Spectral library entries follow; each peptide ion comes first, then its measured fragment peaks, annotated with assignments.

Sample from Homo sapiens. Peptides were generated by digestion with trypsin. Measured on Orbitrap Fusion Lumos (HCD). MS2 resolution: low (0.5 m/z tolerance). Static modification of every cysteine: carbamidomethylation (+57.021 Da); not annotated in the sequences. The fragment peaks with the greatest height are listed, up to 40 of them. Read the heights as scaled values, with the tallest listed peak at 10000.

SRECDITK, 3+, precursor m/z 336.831
248.13 [10000](y2) 129.08 [7837](y1-H2O) 648.23 [6489](b5) 244.12 [5947](b2) 147.08 [5601](y1)
227.06 [5254](b2-NH3) 460.25 [4690] 373.14 [4509](b3) 130.07 [3691] 175.07 [3452]
390.20 [3083] 185.10 [2913] 116.01 [2722] 319.10 [2395](y5^2+) 201.12 [2335]
279.10 [2333] 230.09 [2316] 361.24 [2238](y3) 345.18 [2214](a3) 649.22 [2048](b5 iso1)
442.19 [2025] 533.18 [2010](b4) 576.23 [1881] 133.02 [1750] 630.22 [1724](b5-H2O)
461.21 [1617] 389.18 [1555] 470.26 [1526] 284.04 [1515] 187.09 [1464](b3^2+)
476.32 [1449](y4) 369.13 [1428] 213.09 [1426] 328.17 [1404] 249.11 [1353]
440.19 [1324] 372.23 [1252](b6-H2O^2+) 631.22 [1236] 374.16 [1235](b3 iso1) 356.14 [1176](b3-NH3)
ID confidence: 0.99

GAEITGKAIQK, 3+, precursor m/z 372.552
129.07 [10000](b2) 416.16 [6909] 399.15 [4578] 459.30 [4014](y4) 275.18 [3518](y2)
570.40 [3408] 529.25 [2688](b6) 546.32 [2262] 388.28 [1985](y3) 147.05 [1641](y1)
370.14 [1449] 460.27 [1436](y4 iso1) 587.33 [1382](y5) 398.18 [1302] 301.15 [1301]
285.68 [1239] 136.03 [1215] 130.10 [1155] 288.05 [1113] 485.25 [1111](b10^2+ or y9-H2O^2+)
242.14 [1098] 571.40 [1076] 417.15 [1060] 547.28 [1005] 175.07 [1004]
494.26 [1000](y9^2+) 400.12 [927] 512.25 [918] 357.04 [909] 355.11 [903]
257.13 [881](y2-H2O) 356.07 [871] 276.15 [869] 286.06 [861] 258.15 [817]
313.18 [797] 338.18 [783] 530.23 [766](b6 iso1) 442.24 [740](y4-NH3) 501.25 [711](a6)
ID confidence: 0.99

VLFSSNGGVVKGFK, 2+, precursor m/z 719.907
613.93 [10000](y12^2+) 1226.65 [9108](y12) 841.34 [8397] 1079.60 [7541](y11) 825.37 [7523]
213.16 [6546](b2) 185.17 [5889](a2) 711.35 [5332](precursor-H2O^2+) 992.57 [5241](y10) 670.41 [4102](y13^2+)
841.80 [3819] 614.41 [3737] 710.85 [3737] 825.75 [3602] 235.18 [3363]
1227.63 [3240](y12 iso1) 905.52 [3159](y9) 1080.59 [3027](y11 iso1) 791.48 [2809](y8) 120.11 [2162](imm. F)
540.39 [2102](y11^2+) 702.37 [2022] 670.90 [1962] 762.44 [1884](b8) 479.35 [1863](y4)
351.24 [1861](y3) 979.51 [1661] 360.24 [1560](b3) 993.54 [1528](y10 iso1) 1050.55 [1345]
516.38 [1343](b5-H2O) 711.91 [1322] 175.07 [1288] 660.46 [1258](y6-NH3) 578.47 [1240](y5)
704.83 [1216] 793.48 [1177] 147.12 [1152](y1) 696.34 [1120] 207.14 [1092]
ID confidence: 0.99